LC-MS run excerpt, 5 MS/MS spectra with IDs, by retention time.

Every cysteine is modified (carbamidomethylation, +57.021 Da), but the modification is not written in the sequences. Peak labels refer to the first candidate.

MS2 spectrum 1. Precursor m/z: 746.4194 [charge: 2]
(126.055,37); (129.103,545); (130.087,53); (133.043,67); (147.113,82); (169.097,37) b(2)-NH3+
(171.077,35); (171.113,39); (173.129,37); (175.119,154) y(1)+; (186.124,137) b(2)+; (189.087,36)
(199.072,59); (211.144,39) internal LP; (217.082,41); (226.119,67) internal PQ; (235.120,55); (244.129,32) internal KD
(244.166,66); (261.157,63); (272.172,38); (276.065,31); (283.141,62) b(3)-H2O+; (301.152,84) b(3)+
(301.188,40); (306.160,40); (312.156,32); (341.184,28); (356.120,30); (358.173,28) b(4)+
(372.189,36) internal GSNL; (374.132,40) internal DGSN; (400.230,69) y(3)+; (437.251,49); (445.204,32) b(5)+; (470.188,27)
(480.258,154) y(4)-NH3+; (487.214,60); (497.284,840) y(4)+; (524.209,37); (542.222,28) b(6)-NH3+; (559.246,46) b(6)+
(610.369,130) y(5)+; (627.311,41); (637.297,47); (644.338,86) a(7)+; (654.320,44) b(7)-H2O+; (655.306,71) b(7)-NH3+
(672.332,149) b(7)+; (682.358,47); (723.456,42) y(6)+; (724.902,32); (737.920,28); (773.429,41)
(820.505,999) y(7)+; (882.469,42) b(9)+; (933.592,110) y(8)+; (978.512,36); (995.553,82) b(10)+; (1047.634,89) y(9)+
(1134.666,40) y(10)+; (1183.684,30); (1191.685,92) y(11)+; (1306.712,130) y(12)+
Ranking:
  GKDGSNLPILPPQR (99%)
Theoretical neutral mass: 1490.8205 Da
Bond coverage: 11 of 13
From protein: Myoferlin (MYOF, Q9NZM1)

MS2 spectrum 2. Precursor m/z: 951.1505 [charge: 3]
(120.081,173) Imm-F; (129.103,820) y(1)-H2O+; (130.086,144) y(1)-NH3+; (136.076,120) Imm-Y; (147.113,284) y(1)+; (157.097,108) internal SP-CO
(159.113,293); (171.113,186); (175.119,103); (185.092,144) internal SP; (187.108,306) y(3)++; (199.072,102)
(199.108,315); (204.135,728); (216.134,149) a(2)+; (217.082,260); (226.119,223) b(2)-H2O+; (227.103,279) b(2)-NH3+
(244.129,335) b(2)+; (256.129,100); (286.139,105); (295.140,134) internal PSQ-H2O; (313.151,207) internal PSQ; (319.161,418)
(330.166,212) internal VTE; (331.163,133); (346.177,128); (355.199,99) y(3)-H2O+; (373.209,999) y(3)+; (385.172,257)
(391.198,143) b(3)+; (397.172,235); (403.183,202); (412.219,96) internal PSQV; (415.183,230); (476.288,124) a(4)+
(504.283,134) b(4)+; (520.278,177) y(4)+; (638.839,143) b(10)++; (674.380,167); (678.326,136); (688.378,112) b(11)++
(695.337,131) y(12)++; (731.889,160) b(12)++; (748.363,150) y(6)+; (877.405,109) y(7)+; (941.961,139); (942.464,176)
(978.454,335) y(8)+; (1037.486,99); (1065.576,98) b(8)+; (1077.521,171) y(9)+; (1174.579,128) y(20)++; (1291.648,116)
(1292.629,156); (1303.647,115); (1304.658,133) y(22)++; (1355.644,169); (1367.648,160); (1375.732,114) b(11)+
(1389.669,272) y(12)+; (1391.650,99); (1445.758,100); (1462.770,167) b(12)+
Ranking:
  KDFIIYREPNVSPSQVTENNFPEK (99%)
Theoretical neutral mass: 2850.4188 Da
Bond coverage: 14 of 23
From protein: OTU domain-containing protein 4 (OTUD4, Q01804)

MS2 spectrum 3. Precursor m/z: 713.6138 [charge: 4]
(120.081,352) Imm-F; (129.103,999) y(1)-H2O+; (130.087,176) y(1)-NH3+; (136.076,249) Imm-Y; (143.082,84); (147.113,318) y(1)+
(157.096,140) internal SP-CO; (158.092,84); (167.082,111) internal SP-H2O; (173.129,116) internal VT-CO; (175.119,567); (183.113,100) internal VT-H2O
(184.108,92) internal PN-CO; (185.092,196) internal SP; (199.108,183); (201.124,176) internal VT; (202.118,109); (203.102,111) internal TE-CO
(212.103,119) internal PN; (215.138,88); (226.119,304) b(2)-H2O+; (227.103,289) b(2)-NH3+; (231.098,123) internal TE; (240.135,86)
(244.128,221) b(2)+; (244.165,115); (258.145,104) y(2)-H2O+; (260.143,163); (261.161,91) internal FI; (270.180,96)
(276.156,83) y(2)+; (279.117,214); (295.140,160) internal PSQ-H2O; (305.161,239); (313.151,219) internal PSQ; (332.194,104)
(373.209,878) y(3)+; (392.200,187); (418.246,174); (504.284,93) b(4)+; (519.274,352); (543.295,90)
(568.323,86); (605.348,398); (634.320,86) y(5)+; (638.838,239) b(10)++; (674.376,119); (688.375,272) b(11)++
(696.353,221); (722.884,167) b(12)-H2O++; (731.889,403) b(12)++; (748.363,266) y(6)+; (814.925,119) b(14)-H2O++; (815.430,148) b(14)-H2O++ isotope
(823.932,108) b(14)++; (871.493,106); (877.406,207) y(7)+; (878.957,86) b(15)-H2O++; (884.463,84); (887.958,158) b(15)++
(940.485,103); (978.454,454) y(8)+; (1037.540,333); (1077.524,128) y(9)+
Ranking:
  KDFIIYREPNVSPSQVTENNFPEK (99%)
Theoretical neutral mass: 2850.4188 Da
Bond coverage: 14 of 23
From protein: OTU domain-containing protein 4 (OTUD4, Q01804)

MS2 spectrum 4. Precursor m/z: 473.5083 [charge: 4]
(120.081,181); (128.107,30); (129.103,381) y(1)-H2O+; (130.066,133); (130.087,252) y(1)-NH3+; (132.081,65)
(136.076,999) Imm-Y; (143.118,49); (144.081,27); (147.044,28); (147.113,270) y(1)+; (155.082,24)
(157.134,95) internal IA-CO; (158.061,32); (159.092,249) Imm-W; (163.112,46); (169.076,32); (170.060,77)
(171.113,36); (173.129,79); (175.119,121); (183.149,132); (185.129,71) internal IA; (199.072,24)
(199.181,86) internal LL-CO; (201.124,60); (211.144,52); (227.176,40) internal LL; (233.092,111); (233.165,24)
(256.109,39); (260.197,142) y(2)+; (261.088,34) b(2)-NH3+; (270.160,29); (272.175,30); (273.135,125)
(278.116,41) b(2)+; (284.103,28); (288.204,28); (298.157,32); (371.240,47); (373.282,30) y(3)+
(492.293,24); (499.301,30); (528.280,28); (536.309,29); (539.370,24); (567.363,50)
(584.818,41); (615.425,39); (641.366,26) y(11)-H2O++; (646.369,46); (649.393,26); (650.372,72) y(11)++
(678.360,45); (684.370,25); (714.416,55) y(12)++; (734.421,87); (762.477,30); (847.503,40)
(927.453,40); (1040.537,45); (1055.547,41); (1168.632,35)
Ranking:
  YNWKENLDRDIALLK (90%)
Theoretical neutral mass: 1889.9999 Da
Bond coverage: 6 of 14
From protein: Prothrombin (F2, P00735)

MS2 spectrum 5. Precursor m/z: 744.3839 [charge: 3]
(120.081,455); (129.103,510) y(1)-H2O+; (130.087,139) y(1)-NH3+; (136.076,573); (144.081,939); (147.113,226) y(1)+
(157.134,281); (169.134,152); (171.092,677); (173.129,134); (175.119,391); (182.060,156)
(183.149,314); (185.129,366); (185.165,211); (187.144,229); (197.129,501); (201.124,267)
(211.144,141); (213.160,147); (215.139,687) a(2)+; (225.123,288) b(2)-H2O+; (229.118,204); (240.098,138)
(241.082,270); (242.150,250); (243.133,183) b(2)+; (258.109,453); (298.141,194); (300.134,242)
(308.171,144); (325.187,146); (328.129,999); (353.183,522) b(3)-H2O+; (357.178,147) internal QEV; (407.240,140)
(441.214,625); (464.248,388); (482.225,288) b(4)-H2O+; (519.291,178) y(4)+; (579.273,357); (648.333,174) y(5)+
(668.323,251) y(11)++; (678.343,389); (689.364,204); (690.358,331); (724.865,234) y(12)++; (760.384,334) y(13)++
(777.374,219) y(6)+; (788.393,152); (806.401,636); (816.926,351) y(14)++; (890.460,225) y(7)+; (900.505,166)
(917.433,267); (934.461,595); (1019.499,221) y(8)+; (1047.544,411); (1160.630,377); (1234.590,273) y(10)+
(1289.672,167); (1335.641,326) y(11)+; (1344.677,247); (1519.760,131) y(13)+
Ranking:
  ELQEVIALTSQELEESREK (99%)
Theoretical neutral mass: 2230.1329 Da
Bond coverage: 12 of 18
From protein: Golgin subfamily A member 3 (GOLGA3, Q08378)

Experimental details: The sample originates from Homo sapiens. The proteins were cleaved with trypsin. Instrument used: Q Exactive Plus. Fragmentation used: HCD.